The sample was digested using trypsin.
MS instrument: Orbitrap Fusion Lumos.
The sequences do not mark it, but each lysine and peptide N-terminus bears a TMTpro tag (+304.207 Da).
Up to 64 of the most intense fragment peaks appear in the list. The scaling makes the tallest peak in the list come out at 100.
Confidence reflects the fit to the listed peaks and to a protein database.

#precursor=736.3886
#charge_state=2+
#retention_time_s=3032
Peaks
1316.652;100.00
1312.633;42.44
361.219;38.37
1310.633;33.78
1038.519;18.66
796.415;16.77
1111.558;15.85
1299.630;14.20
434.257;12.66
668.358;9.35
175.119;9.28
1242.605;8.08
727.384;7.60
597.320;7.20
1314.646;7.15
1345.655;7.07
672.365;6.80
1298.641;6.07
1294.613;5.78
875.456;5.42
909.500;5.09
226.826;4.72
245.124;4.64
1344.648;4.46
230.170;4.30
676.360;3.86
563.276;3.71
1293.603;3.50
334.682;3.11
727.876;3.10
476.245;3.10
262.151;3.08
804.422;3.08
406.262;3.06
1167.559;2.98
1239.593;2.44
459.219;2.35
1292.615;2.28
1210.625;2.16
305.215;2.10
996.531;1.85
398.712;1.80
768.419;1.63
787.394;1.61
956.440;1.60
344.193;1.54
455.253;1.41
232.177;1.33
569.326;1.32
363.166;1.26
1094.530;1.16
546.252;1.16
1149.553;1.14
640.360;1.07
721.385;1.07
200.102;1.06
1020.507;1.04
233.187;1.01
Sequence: EYAQLSDVSR (99%)
PTMs: only the fixed ones; Error: -0.9 ppm; Matched intensity: 42%; Bonds covered: 9 of 9; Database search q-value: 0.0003; Measured neutral mass: 1470.763 Da
Peak assignments: {"175.119": "y1", "200.102": "int AQ", "245.124": "y2-NH3", "262.151": "y2", "305.215": "tag ion", "344.193": "y3-NH3", "361.219": "y3", "363.166": "int YAQ", "406.262": "a1", "434.257": "b1", "459.219": "y4-NH3", "476.245": "y4", "546.252": "y5-NH3", "563.276": "y5", "569.326": "a2", "597.320": "b2", "640.360": "a3", "668.358": "b3", "676.360": "y6", "727.384": "precursor-H2O++", "727.876": "precursor-NH3++", "768.419": "a4", "787.394": "y7-NH3", "796.415": "b4", "804.422": "y7", "875.456": "y8", "909.500": "b5", "996.531": "b6", "1020.507": "y9-H2O", "1038.519": "y9", "1094.530": "b7-NH3", "1111.558": "b7", "1210.625": "b8"}